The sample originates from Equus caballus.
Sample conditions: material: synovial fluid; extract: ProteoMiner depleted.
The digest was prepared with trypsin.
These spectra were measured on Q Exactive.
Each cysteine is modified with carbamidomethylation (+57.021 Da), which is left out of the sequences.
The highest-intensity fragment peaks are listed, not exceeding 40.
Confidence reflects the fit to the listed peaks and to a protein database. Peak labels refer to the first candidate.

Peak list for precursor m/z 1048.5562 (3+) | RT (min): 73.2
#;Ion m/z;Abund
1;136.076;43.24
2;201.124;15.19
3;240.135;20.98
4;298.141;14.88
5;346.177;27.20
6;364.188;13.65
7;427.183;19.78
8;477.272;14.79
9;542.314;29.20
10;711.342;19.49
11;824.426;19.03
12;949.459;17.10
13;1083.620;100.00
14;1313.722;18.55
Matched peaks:
1083.620	y10
542.314	y10 2+
1313.722	y12 +MV
201.124	b2 +VT
364.188	b3 +Y
477.272	b4 +L
949.459	b9
346.177	b3-H2O
298.141	internal PAE
427.183	internal PAEE
136.076	imm Y
Suggested sequence: VTYLTAQGDPAEEVVGTVMVPGSQNNLLLK
Certainty: 0.60
Not ruled out: anything else (confidence 0.40)
Neutral mass: 3142.647 Da